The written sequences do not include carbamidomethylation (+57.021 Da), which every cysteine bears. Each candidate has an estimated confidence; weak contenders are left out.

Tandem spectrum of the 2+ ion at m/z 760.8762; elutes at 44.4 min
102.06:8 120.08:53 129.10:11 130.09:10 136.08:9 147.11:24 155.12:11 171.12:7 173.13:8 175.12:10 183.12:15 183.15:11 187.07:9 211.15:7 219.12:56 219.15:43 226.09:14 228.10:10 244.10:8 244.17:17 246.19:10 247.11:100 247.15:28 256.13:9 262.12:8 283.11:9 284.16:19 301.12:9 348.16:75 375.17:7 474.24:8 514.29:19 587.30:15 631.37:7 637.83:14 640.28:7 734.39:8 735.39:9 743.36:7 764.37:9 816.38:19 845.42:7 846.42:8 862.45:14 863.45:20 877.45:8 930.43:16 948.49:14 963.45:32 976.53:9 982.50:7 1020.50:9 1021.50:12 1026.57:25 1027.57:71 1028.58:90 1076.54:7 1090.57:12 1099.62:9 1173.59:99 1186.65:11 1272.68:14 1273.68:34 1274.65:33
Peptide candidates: {"M(+15.99)VTPIFGEQEEPK": 0.99}
Monoisotopic mass: 1519.7228 Da
Precursor error: +9.9 ppm
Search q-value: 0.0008
Source protein: VOC family protein (RAK27_09415, A0AAW9K6J8)
Taxon: Carnobacterium maltaromaticum
Assignments: y1 +K at 147.11 | y2 +P at 244.17 | y7 at 816.38 | y8 +F at 963.45 | y9 +I at 1076.54 | y10 +P at 1173.59 | y10^2 at 587.30 | y11 +T at 1274.65 | y11^2 at 637.83 | b2 +M(+15.99)V at 247.11 | b3 +T at 348.16 | y1-H2O at 129.10 | y1-NH3 at 130.09 | b2-CH4SO at 183.12 | b3-CH4SO at 284.16 | a2 at 219.12 | PI-CO internal at 183.15 | GE internal at 187.07 | PI internal at 211.15 | imm E at 102.06 | imm F at 120.08

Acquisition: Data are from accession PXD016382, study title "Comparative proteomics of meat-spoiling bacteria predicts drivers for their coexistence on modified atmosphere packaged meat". Sample conditions: material: bacterial cells; medium: meat simulation medium; time: exponential growth phase. Proteins were proteolysed with trypsin. The mass spectrometer used was Q Exactive HF-X, with HCD as the fragmentation method.